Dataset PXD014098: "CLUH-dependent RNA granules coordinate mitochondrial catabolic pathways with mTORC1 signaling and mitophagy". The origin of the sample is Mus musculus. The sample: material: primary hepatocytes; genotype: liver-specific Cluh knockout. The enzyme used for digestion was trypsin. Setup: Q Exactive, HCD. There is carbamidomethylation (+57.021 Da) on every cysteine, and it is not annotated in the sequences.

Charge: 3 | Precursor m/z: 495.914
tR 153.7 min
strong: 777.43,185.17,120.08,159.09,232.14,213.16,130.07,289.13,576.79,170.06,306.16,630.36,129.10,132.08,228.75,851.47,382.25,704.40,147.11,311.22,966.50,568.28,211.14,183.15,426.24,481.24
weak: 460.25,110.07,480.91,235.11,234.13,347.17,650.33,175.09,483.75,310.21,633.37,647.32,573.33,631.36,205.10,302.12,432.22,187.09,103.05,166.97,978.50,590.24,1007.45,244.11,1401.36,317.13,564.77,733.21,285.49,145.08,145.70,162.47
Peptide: WFWDFATRTQK [99%]
Chemical formula: C72H96N18O17 | Explained intensity: 35% | Cleavages seen: 7 of 10 | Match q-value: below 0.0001 | Precursor neutral mass: 1484.720 Da
Peak assignments: y(1) (147.11); y(5) (633.37); y(6) (704.40); y(7) (851.47); y(7)++ (426.24); y(8) (966.50); y(8)++ (483.75); y(9)++ (576.79); y(10)++ (650.33); y(1)-H2O (129.10); y(9)-NH3++ (568.28); a(2) (306.16); Imm-F (120.08); Imm-W (159.09)